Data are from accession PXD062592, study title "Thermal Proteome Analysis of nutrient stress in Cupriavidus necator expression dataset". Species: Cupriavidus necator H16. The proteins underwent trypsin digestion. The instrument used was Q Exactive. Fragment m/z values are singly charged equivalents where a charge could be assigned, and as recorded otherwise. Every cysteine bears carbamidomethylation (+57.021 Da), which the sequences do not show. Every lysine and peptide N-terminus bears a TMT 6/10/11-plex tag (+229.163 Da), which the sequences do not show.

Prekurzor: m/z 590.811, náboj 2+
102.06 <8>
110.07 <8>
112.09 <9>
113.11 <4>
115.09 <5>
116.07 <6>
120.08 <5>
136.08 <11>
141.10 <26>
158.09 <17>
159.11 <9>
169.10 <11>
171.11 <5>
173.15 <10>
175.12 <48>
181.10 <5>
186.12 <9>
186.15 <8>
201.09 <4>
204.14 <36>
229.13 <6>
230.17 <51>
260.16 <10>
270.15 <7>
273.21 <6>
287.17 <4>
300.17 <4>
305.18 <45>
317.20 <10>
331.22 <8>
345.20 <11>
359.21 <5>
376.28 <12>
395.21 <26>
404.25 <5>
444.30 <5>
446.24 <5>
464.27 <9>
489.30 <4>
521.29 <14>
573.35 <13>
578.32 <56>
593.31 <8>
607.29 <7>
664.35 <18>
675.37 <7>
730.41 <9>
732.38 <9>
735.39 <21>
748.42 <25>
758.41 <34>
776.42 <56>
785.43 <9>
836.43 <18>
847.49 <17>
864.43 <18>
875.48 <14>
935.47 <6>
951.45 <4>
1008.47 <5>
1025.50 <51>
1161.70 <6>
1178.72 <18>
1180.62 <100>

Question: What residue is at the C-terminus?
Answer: Arginine (R)

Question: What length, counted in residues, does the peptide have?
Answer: 9 residues long.

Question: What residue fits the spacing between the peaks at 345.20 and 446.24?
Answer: The residue mass of threonine (T) is 101.05, which matches the gap of 101.04.

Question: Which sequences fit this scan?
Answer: DTFAAEAAR (99%)

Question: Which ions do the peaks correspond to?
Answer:
- 102.06: Imm-E
- 112.09: Imm-R-NH3
- 120.08: Imm-F
- 158.09: y1-NH3
- 175.12: y1
- 229.13: y2-NH3
- 230.17: whole tag
- 300.17: y3-NH3
- 317.20: y3
- 345.20: b1
- 446.24: b2
- 593.31: b3
- 664.35: b4
- 735.39: b5
- 836.43: y8
- 864.43: b6
- 935.47: b7
- 1180.62: p

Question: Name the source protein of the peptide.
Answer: Universal stress protein (H16_B2238, Q0JZ04), residues 57 to 65.